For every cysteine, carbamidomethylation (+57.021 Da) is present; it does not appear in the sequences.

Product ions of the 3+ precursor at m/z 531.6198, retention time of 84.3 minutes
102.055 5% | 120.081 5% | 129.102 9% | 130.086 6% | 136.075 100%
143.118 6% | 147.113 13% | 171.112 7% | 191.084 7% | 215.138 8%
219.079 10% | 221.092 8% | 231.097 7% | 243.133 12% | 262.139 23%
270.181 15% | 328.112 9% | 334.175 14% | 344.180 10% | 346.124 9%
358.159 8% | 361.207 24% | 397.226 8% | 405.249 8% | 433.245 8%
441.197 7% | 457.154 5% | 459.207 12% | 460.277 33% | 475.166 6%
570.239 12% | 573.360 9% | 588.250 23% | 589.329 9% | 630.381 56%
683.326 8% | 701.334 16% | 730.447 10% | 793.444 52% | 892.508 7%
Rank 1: LEDTELVYGIVVDK
Confidence: 0.99
Molecular formula: C72H117N15O25 | Calculated monoisotopic mass: 1591.8345 Da | Error: +1.9 ppm | Share of listed intensity explained: 91% | Bonds covered: 12 of 13 | Organism: Marchantia polymorpha | Neutral mass: 1591.838 Da
Peak annotations: 102.055 immonium E; 129.102 y1-H2O+; 130.086 y1-NH3+; 136.075 immonium Y; 143.118 GI-CO internal; 147.113 y1+; 171.112 GI internal; 215.138 a2+; 221.092 YG internal; 231.097 TE internal; 243.133 b2+; 262.139 y2+; 270.181 GIV internal; 328.112 EDT-H2O internal; 334.175 YGI internal; 344.180 y3-NH3+; 346.124 EDT internal; 358.159 b3+; 361.207 y3+; 397.226 y7++; 433.245 LVYG internal; 441.197 b4-H2O+; 459.207 b4+; 460.277 y4+; 475.166 EDTE internal; 570.239 b5-H2O+; 573.360 y5+; 588.250 b5+; 630.381 y6+; 683.326 b6-H2O+; 701.334 b6+; 793.444 y7+; 892.508 y8+

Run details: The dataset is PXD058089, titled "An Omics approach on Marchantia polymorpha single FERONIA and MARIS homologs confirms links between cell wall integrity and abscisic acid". Sample source (organism): Marchantia polymorpha. The sample: run type: fraction series; material: thallus with rhizoids; pooled conditions: Tak-1, Tak-2, Mpfer-1, Mpmri-1; extract: strong cation exchange fractionation; fraction: SCX fraction 5. The proteins were cleaved with trypsin. Spectra from Q Exactive Plus, fragmentation method HCD.